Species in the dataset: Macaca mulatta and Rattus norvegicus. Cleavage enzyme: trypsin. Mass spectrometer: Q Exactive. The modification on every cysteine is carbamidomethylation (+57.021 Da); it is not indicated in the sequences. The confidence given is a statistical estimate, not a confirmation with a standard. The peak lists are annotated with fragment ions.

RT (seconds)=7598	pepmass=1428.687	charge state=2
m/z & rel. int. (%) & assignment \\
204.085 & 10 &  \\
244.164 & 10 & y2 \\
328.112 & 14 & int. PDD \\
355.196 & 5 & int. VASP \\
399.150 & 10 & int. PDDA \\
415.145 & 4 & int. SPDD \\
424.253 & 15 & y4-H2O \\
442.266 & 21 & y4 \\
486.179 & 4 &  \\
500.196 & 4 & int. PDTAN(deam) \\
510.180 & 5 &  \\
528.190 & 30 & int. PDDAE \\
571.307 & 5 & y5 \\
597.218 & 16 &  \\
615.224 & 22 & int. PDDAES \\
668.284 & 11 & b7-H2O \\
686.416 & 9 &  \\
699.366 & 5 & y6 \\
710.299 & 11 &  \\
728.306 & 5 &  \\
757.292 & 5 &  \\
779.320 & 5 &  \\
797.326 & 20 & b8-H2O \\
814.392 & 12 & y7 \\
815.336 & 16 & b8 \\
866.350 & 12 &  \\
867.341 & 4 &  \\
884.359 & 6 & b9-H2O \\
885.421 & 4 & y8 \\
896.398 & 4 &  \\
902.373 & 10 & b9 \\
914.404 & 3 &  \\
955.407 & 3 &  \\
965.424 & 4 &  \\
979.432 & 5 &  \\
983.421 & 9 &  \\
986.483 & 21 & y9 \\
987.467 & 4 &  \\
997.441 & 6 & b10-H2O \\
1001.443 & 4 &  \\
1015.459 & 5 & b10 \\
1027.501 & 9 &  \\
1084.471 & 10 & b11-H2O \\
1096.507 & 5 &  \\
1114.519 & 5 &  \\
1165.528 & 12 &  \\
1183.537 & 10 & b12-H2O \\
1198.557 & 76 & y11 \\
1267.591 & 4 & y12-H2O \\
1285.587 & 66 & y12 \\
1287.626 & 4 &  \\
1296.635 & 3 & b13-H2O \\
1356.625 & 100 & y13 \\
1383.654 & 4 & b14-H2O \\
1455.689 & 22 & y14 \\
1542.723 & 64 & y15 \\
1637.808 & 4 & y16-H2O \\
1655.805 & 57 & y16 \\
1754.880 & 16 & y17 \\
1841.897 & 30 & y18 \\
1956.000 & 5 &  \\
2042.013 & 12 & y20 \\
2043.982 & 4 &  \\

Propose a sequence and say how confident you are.
SLSPDDAESLSVLSVASPDTAN(deam)QEPTPK
Confidence: fairly high
Lower-ranked matches: -

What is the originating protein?
Microtubule associated protein 1A (MAP1A, F6VXP6, Macaca mulatta), residues 1330 to 1357 (not unique: other genes encoding it, 1).

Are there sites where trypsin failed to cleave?
Missed cleavages: none.